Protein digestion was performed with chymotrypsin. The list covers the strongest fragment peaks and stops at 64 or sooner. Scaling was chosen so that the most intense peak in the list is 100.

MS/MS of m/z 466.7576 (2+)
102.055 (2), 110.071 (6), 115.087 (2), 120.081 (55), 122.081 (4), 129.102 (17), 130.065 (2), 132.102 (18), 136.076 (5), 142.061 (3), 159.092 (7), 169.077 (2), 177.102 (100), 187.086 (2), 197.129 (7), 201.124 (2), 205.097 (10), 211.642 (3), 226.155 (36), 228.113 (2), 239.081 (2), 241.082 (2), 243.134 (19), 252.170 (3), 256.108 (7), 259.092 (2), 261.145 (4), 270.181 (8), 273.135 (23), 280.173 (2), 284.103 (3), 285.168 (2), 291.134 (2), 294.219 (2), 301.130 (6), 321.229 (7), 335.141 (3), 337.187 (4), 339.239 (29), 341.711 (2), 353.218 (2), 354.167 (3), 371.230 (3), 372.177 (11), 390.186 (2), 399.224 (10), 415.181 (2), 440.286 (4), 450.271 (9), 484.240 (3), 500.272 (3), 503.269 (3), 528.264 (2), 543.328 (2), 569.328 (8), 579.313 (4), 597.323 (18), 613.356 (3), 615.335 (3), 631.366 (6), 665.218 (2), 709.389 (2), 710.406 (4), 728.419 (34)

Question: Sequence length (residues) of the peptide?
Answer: A total of 8 residues.

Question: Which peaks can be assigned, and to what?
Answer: y1 (132.102) | y2 (261.145) | y3 (390.186) | y4 (503.269) | y5 (631.366) | y6 (728.419) | b2 (205.097) | b5 (543.328) | y2-18 (243.134) | y3-18 (372.177) | y5-18 (613.356) | y6-18 (710.406) | b2-18 (187.086) | a2 (177.102) | internal-PK (226.155) | internal-EE-18 (241.082) | internal-EE (259.092) | internal-PKI (339.239) | internal-KIE-18 (353.218) | internal-KIE (371.230) | internal-KIEE (500.272) | internal-PKIEE (597.323) | immonium E (102.055) | immonium F (120.081)

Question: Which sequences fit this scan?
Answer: GFPKIEEL (99%)

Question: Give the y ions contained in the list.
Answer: y1, y2, y3, y4, y5 and y6.

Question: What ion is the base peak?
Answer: Ion: a2. m/z: 177.102. Corresponds to the first 2 residues (GF), charge 1+, minus CO.

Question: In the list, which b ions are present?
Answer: b2 and b5.

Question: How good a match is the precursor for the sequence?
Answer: -0.9 ppm, based on a calculated m/z of 466.7580.